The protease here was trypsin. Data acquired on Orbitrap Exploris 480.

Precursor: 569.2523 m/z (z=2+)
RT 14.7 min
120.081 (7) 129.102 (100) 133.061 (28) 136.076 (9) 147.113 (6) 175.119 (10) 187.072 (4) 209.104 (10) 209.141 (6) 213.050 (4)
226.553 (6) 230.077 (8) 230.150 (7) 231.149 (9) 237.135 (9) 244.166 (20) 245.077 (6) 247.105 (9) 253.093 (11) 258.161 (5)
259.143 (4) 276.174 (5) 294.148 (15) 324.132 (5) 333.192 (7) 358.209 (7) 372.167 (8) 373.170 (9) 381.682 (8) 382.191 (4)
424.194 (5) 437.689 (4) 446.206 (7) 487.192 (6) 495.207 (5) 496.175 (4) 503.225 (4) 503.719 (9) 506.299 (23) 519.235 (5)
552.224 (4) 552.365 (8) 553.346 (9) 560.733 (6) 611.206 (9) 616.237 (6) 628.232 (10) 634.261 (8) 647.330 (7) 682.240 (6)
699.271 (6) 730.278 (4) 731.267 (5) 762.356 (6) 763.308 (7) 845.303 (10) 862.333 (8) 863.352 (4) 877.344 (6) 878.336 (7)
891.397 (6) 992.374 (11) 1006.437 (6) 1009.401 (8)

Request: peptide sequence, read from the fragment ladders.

Precursor at m/z 569.2523 and 2+, hence neutral mass 1136.490 Da.

y series (read from the C-terminus; start 19.018, water plus a proton):
y1 133.061: +114.043 = N
y2 247.105: +114.044 = N
y(n) 628.232: +381.127 = an unread stretch
y(n) 699.271: +71.039 = A
y(n) 862.333: +163.062 = Y
y(n) 1009.401: +147.068 = F
What remains between the final y ion and the whole peptide (MH+)? 128.10 = K

Starting from a proton (1.007), the b series reads from the N-terminus:
b2 276.174: +275.167 = a gap, perhaps F + K
b(n) 647.330: +371.156 = an unread stretch
b(n) 762.356: +115.026 = D
b(n) 891.397: +129.041 = E
Delta mass, final b ion to full peptide (MH+ minus water): 228.09 = a gap, perhaps M + P, or N + N

b 647.330 plus y 628.232 differs from the neutral mass plus two protons by 137.06 = H

The match is the peptide KFYAHDENN. Its calculated mass is 1136.489 Da.

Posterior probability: 0.99
Peaks accounted for: Imm-F (120.081), y1+ (133.061), Imm-Y (136.076), y2-NH3+ (230.077), y2+ (247.105), b2-H2O+ (258.161), b2-NH3+ (259.143), b2+ (276.174), internal AHD (324.132), internal YAH (372.167), b6-NH3++ (373.170), b6++ (381.682), b7-NH3++ (437.689), b7++ (446.206), internal YAHD (487.192), internal HDEN (496.175), b8++ (503.225), internal FYAH (519.235), prec-NH3++ (560.733), y5-NH3+ (611.206), y5+ (628.232), b5+ (647.330), y6-NH3+ (682.240), y6+ (699.271), b6+ (762.356), y7-NH3+ (845.303), y7+ (862.333), b7+ (891.397), y8-NH3+ (992.374), y8+ (1009.401)